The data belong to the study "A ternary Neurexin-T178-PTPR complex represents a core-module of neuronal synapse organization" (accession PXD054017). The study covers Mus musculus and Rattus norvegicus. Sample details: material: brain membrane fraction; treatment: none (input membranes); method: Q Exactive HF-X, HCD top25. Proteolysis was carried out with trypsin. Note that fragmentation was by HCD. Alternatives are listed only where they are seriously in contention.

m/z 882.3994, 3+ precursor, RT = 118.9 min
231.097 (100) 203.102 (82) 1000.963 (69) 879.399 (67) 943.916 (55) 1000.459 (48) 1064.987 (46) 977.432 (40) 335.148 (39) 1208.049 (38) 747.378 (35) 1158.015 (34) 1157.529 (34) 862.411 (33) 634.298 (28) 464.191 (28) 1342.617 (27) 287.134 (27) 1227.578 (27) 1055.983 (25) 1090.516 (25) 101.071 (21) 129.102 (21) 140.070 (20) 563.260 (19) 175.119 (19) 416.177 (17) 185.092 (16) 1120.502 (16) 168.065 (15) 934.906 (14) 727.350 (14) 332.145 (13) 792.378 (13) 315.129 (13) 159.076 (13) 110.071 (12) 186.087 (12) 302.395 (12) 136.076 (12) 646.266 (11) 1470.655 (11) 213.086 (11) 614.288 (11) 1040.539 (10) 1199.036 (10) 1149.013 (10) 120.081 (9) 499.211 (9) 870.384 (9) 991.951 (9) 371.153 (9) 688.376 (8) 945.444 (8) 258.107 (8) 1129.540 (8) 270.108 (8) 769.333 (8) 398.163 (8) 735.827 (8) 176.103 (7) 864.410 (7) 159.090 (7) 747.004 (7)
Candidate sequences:
- TETGQELEC(pam)LQDHLDDLAVEC(cam)R (strong, 90%)
PTMs: propionamide on C9 and carbamidomethylation on C21
Elemental formula: C107H173N31O43S2
Theoretical neutral mass: 2644.1745 Da
Error: +0.7 ppm
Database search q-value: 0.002
Fragment annotation: {"Q immonium": 101.071, "H immonium": 110.071, "internal TG": 159.076, "y1": 175.119, "internal GQ": 186.087, "a2": 203.102, "b2-H2O": 213.086, "b2": 231.097, "internal QE": 258.107, "internal TGQ": 287.134, "internal GQE": 315.129, "b3": 332.145, "y2": 335.148, "b4-H2O": 371.153, "internal ETGQ": 416.177, "y3": 464.191, "b5-H2O": 499.211, "y4": 563.260, "y10 2+": 614.288, "y5": 634.298, "b6": 646.266, "y12 2+": 735.827, "y6": 747.378, "b13-H2O 2+": 769.333, "y13 2+": 792.378, "y7": 862.411, "b8-H2O": 870.384, "y14 2+": 879.399, "y15-H2O 2+": 934.906, "y15 2+": 943.916, "y8": 977.432, "y16-NH3 2+": 991.951, "y16 2+": 1000.459, "y16 2+ iso1": 1000.963, "y17-H2O 2+": 1055.983, "y17 2+": 1064.987, "y9": 1090.516, "y18-NH3 2+": 1120.502, "y19-NH3 2+": 1149.013, "y19 2+": 1157.529, "y19 2+ iso1": 1158.015, "y20-H2O 2+": 1199.036, "y20 2+": 1208.049, "y10": 1227.578, "y11": 1342.617, "y12": 1470.655}